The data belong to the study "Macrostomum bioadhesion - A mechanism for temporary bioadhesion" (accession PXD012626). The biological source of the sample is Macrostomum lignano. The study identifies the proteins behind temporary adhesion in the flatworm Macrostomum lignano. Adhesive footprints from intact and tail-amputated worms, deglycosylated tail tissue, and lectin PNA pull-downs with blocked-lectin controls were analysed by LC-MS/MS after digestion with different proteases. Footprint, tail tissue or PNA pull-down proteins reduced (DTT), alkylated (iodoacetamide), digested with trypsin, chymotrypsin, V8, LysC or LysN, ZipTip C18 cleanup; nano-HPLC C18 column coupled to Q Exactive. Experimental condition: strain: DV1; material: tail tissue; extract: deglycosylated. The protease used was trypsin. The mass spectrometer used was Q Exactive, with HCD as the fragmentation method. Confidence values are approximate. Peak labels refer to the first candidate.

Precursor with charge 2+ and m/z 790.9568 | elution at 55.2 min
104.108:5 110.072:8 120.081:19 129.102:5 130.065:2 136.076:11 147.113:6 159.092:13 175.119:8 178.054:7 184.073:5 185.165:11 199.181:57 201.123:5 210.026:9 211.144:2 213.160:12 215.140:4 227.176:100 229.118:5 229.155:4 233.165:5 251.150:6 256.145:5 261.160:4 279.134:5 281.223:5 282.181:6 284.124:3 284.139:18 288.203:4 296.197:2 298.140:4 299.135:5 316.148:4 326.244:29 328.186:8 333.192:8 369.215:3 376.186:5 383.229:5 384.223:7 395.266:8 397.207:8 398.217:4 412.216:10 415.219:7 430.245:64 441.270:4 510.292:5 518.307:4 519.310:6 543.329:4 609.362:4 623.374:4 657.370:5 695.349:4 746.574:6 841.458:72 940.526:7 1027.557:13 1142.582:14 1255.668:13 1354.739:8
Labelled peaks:
y1-H2O 129.102
y1 147.113
Imm-W 159.092
int LV-CO 185.165
a2 199.181
int LD-CO 201.123
int LP 211.144
int LV 213.160
b2 227.176
int LD 229.118
int PW-CO 256.145
int PW 284.139
int LDS-H2O 298.140
int PSGG 299.135
int LDS 316.148
b3 326.244
int VLD 328.186
y2 333.192
int PSGGL 412.216
int VLDS 415.219
y3 430.245
int LVLD 441.270
y4 543.329
b6-H2O 623.374
y6 657.370
y8 841.458
y9 940.526
y10 1027.557
y11 1142.582
y12 1255.668
y13 1354.739
Call: ILVLDSVPSGGLPWK
Probability: 0.99
Alternatives: nothing close
Modified residues: none
Precursor mass error: +1.1 ppm
Share of listed intensity explained: 73%
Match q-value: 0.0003